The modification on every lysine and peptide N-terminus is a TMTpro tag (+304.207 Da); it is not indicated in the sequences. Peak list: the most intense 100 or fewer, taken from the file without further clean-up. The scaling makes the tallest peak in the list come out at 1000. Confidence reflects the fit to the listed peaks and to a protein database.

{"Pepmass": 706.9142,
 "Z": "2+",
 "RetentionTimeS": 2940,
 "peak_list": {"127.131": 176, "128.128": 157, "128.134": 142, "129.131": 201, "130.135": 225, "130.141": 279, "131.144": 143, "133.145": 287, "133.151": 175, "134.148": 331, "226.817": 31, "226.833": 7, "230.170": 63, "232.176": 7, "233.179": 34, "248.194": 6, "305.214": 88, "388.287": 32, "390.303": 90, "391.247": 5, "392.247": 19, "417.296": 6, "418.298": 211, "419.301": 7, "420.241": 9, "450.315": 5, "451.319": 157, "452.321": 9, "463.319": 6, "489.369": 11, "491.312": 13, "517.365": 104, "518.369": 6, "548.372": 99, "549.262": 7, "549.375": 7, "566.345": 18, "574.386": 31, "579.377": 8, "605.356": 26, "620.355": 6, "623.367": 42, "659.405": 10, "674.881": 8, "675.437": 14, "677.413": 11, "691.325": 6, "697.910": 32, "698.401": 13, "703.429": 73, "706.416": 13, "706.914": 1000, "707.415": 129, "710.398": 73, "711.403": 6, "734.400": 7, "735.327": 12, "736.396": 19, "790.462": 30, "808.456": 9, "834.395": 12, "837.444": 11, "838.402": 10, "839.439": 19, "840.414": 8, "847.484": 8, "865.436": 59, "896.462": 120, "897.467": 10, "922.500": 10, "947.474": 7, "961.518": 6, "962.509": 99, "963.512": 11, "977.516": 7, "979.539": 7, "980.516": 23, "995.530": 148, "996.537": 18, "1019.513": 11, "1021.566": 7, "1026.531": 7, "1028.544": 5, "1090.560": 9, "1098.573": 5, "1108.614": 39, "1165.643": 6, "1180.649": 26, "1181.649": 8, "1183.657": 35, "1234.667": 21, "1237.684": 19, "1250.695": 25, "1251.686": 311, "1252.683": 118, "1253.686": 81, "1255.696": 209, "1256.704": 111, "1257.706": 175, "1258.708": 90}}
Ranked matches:
* IVGESGDK, probability 0.99
Chemical formula: C49[13C]14H107N11[15N]4O20
Theoretical neutral mass: 1411.8168 Da
Mass error: -2.1 ppm
Explained intensity: 71%
Backbone bonds with an ion: 7 of 7
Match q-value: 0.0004
Source protein: Signal peptidase I (lepB, Q6MPK1)
Position in protein: 105-112
Protein's organism: Bdellovibrio bacteriovorus
Measured neutral mass: 1411.814 Da
Peak identities: 127.131 [reporter], 128.128 [reporter], 128.134 [reporter], 129.131 [reporter], 130.135 [reporter], 130.141 [reporter], 131.144 [reporter], 133.145 [reporter], 133.151 [reporter], 134.148 [reporter], 305.214 [intact tag], 390.303 [a(1)], 418.298 [b(1)], 419.301 [b(1) iso1], 451.319 [y(1)], 452.321 [y(1) iso1], 489.369 [a(2)], 517.365 [b(2)], 518.369 [b(2) iso1], 566.345 [y(2)], 574.386 [b(3)], 605.356 [y(3)-H2O], 623.367 [y(3)], 675.437 [a(4)], 697.910 [precursor-H2O 2+], 698.401 [precursor-NH3 2+], 703.429 [b(4)], 706.914 [precursor 2+], 707.415 [precursor 2+ iso1], 710.398 [y(4)], 711.403 [y(4) iso1], 790.462 [b(5)], 839.439 [y(5)], 847.484 [b(6)], 896.462 [y(6)], 897.467 [y(6) iso1], 962.509 [b(7)], 963.512 [b(7) iso1], 977.516 [y(7)-H2O], 995.530 [y(7)], 996.537 [y(7) iso1]
Likely also present: SVNMEPK [z=2] - 491.312 [b(2)], 548.372 [y(2)], 677.413 [y(3)], 736.396 [b(4)], 808.456 [y(4)], 865.436 [b(5)], 922.500 [y(5)], 1021.566 [y(6)]

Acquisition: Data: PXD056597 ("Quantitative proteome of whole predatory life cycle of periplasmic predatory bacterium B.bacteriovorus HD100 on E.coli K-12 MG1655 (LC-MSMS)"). The sample was taken from Bdellovibrio bacteriovorus HD100. Experimental condition: strain: HD100 and K-12 MG1655; material: cell pellet; genotype: wild type; medium: Ca/HEPES buffer. The proteins were cleaved with trypsin. Data acquired on Orbitrap Fusion Lumos.